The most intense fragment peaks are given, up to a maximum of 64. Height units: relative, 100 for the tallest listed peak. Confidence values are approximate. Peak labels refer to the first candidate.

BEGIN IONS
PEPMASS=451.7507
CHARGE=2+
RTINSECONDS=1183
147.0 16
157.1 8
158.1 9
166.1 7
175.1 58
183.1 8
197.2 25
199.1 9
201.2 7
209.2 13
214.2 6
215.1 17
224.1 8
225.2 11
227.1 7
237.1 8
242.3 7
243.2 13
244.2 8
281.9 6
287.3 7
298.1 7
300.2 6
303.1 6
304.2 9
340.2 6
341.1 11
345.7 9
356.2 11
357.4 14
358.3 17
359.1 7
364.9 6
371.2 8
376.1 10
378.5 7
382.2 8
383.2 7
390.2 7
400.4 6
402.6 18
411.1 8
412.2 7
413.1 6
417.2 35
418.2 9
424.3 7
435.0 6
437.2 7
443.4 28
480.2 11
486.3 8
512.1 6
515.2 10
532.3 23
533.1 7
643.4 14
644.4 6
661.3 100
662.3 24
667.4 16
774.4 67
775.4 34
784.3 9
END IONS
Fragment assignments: 157.1 = y1-H2O; 158.1 = y1-NH3; 175.1 = y1; 214.2 = a2; 224.1 = b2-H2O; 225.2 = b2-NH3; 242.3 = b2; 304.2 = y2; 371.2 = b3; 417.2 = y3; 418.2 = y3 M+1; 486.3 = b4; 515.2 = y4-NH3; 532.3 = y4; 533.1 = y4 M+1; 661.3 = y5; 662.3 = y5 M+1; 774.4 = y6; 775.4 = y6 M+1
Match: KIEDLQ(deam)R 0.98
Modifications: deamidation on Q6
Calculated monoisotopic mass: 901.4869 Da
Mass error: -0.1 ppm
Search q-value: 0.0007
Protein: Myosin phosphatase Rho-interacting protein (MPRIP, Q6WCQ1)
Residues: 738-744
Taxon: Homo sapiens
Measured neutral mass: 901.487 Da

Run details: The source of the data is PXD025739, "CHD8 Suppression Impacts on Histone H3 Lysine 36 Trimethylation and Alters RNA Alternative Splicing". This one is from Homo sapiens. Nuclear fraction immunoprecipitation of CHD8 with Protein A-Sepharose; short SDS-PAGE, whole-lane in-gel trypsin digestion, C18 stage-tip desalting; Easy-nLC 1200, 25 cm C18 column, 85 min gradient; Orbitrap Fusion DDA with HCD, ion-trap MS/MS. Experimental condition: strain: iPSC-derived neural progenitor line GM8330-8; material: nuclear fraction; treatment: CHD8 immunoprecipitation (antibody NB100-60418, C-terminal); extract: co-immunoprecipitate, in-gel trypsin digest. Digestion enzyme: trypsin. The mass spectrometer used was Orbitrap Fusion, with HCD as the fragmentation method. MS2 resolution: low (0.5 m/z tolerance).